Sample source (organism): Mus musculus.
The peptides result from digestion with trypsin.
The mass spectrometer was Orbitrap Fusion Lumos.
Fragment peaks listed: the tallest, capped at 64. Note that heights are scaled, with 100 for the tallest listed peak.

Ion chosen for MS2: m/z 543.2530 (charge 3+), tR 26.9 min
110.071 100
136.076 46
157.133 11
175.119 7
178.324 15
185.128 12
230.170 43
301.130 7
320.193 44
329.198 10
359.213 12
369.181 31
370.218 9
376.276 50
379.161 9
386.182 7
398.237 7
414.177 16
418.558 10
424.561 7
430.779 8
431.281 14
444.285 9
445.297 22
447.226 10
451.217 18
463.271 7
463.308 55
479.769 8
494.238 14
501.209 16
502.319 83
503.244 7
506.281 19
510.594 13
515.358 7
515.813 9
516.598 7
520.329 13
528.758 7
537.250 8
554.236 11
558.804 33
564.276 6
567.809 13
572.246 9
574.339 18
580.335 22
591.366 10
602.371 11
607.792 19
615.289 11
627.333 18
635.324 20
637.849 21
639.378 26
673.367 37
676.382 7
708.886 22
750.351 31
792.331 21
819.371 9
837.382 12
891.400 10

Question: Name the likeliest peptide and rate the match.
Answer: [Acetyl]-AYHSAYGVHGS[Phospho]K[TMT6plex]
Reliability: 99%
Also possible: none in contention

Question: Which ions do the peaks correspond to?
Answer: 110.071 (Imm-H); 136.076 (Imm-Y); 230.170 (intact tag); 301.130 (internal YH); 320.193 (y4-H3PO4++); 369.181 (y4++); 376.276 (y1+); 379.161 (internal SAYG); 386.182 (a3+); 398.237 (y6-H3PO4++); 414.177 (b3+); 445.297 (y2-H3PO4+); 447.226 (y6++); 451.217 (y10+++); 479.769 (y7-H3PO4++); 501.209 (b4+); 502.319 (y3-H3PO4+); 510.594 (p-H3PO4+++); 528.758 (y7++); 537.250 (p-H2O+++); 554.236 (b5-H2O+); 558.804 (y9-H3PO4++); 564.276 (y8++); 572.246 (b5+); 607.792 (y9++); 627.333 (y10-H3PO4++); 639.378 (y4-H3PO4+); 792.331 (b7+); 891.400 (b8+)